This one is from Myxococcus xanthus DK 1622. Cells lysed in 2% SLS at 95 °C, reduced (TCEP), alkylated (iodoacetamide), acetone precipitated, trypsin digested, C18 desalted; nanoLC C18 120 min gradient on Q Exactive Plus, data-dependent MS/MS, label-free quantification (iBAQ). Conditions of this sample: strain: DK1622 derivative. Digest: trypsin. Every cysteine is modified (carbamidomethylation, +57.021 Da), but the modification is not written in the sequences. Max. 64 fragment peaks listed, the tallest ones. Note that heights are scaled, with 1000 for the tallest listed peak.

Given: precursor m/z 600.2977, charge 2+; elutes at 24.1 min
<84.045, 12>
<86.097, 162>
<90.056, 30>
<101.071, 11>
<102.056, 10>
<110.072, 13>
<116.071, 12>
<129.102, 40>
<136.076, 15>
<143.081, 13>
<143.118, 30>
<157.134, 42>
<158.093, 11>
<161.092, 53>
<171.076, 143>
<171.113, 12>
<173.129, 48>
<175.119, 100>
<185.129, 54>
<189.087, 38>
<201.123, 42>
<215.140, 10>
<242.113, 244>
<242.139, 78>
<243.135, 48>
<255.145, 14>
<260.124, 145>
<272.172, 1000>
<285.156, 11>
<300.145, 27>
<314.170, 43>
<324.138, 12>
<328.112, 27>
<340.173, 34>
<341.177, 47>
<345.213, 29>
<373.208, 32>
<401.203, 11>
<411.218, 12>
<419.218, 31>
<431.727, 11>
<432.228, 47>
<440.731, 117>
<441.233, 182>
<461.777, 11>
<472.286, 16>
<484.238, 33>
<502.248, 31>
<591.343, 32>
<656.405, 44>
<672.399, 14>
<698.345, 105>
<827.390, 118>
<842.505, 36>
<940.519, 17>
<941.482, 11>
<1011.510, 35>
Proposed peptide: TSALEVPDDPR 99%
Modifications: none | Monoisotopic mass: 1198.5830 Da | Error: -1.8 ppm | Bond coverage: 7 of 10 | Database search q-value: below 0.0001 | Protein: Uncharacterized protein (MXAN_5697, Q1D0I8) | Species: Myxococcus xanthus | Measured neutral mass: 1198.581 Da
Identified fragments: 84.045 imm E-H2O, 86.097 imm L/I, 102.056 imm E, 157.134 internal AL-CO, 158.093 y1-NH3, 161.092 a2, 171.076 b2-H2O, 175.119 y1, 185.129 internal AL, 189.087 b2, 215.140 internal LE-CO, 242.113 b3-H2O, 243.135 internal LE, 255.145 y2-NH3, 260.124 b3, 272.172 y2, 300.145 y5^2+, 314.170 internal ALE, 328.112 internal PDD, 345.213 a4, 373.208 b4, 401.203 internal SALE, 484.238 b5-H2O, 502.248 b5, 698.345 y6, 827.390 y7, 1011.510 y9